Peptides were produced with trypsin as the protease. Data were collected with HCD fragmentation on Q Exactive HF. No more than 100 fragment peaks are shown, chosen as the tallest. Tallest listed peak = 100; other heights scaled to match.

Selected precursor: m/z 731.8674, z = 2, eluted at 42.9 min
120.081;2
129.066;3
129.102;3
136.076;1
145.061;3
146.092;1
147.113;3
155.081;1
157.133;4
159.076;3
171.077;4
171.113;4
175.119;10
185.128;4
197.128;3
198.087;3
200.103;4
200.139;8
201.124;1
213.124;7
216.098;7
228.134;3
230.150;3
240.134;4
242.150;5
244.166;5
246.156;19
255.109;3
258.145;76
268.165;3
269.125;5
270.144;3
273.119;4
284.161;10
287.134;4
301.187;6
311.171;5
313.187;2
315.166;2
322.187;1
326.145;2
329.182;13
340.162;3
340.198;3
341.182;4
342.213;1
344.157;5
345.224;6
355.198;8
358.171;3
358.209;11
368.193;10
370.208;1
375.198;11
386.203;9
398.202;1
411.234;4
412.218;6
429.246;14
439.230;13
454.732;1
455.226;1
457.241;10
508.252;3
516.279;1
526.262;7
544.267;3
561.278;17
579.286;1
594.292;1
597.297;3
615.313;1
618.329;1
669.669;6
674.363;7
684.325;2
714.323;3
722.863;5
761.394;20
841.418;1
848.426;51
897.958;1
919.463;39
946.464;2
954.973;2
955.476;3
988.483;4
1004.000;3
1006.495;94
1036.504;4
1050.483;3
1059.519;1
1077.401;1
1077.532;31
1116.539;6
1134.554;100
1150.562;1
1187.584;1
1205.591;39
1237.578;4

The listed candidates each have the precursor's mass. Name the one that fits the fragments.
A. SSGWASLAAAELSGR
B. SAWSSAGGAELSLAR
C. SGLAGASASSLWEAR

C: SGLAGASASSLWEAR. Matched b and y fragment ions: 1 for A, 4 for B and 18 for C.

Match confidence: 99%
Peak assignments:
m/z 1134.554: y11
m/z 1006.495: y9
m/z 258.145: b3
m/z 848.426: y7
m/z 919.463: y8
m/z 1205.591: y12
m/z 1077.532: y10
m/z 761.394: y6
m/z 246.156: y2
m/z 561.278: y4
m/z 429.246: a6
m/z 329.182: b4
m/z 439.230: b6-H2O
m/z 358.209: a5
m/z 375.198: y3
m/z 175.119: y1
m/z 368.193: b5-H2O
m/z 457.241: b6
m/z 386.203: b5
m/z 674.363: y5
m/z 526.262: b7-H2O
m/z 216.098: int. GAS
m/z 1116.539: y11-H2O
m/z 301.187: a4
m/z 242.150: int. GLA
m/z 311.171: b4-H2O
m/z 722.863: prec-H2O²⁺
m/z 287.134: int. AGAS
m/z 988.483: y9-H2O
m/z 200.103: int. AGA
m/z 157.133: int. LA-CO
m/z 240.134: b3-H2O
m/z 185.128: int. LA
m/z 171.113: int. GL
m/z 159.076: int. AS
m/z 230.150: a3
m/z 597.297: b8-H2O
m/z 358.171: y3-NH3
m/z 198.087: int. GAS-H2O
m/z 129.066: int. AG
m/z 145.061: b2
m/z 684.325: b9-H2O
m/z 313.187: int. LAGA
m/z 201.124: int. SL
m/z 594.292: y12-H2O²⁺
m/z 1187.584: y12-H2O
m/z 615.313: b8
m/z 1059.519: y10-H2O